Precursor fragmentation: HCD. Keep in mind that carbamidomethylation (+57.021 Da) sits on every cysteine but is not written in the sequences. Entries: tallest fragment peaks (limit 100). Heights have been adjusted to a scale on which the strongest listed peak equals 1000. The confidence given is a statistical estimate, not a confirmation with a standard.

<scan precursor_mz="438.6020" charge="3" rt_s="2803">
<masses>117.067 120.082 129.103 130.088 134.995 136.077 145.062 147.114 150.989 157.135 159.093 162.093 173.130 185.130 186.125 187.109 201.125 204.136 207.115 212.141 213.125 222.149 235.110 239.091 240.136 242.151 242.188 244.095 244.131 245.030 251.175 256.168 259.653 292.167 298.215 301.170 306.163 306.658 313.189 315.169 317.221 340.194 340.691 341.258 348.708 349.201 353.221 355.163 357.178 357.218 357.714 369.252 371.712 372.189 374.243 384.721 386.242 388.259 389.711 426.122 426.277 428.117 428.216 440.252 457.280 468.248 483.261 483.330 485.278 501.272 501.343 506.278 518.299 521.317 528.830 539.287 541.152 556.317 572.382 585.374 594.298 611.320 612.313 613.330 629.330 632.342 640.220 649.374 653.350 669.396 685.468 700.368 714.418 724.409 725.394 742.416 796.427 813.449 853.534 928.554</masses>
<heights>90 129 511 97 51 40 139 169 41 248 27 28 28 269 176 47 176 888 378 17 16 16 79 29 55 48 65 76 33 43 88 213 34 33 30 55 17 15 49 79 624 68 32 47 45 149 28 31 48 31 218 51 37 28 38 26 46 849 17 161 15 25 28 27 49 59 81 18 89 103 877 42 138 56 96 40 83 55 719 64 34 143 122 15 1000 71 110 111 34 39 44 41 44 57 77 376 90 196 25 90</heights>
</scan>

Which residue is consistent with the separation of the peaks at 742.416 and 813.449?
The match is alanine (A): gap 71.033, residue mass 71.037.

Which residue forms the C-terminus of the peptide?
The residue is lysine (K).

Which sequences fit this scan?
GSLKDQLALAIGK
Match confidence: near certain
Alternatives: none

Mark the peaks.
117.067	a2
129.103	y1-H2O
130.088	y1-NH3
145.062	b2
147.114	y1
157.135	internal LA-CO
173.130	internal SL-CO
185.130	internal LA
186.125	y2-H2O
187.109	y2-NH3
201.125	internal SL
204.136	y2
240.136	b3-H2O
242.151	internal QL
242.188	internal LK
244.095	internal DQ
244.131	internal KD
251.175	y5^2
256.168	internal ALA
298.215	internal LAL
306.163	b6-H2O^2
306.658	b6-NH3^2
313.189	internal QLA
315.169	b6^2
317.221	y3
357.178	internal DQL
357.218	internal LKD
369.252	internal LALA
371.712	b7^2
372.189	internal KDQ
386.242	b4
388.259	y4
426.277	internal QLAL
428.216	internal DQLA
483.261	b5-H2O
485.278	internal LKDQ
501.272	b5
501.343	y5
528.830	y10^2
572.382	y6
585.374	y11^2
611.320	b6-H2O
629.330	b6
685.468	y7
714.418	a7
724.409	b7-H2O
725.394	b7-NH3
742.416	b7
796.427	b8-NH3
813.449	b8
928.554	y9

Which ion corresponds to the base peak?
The signal at m/z 629.330 is annotated b6: the first 6 residues (GSLKDQ), charge 1+.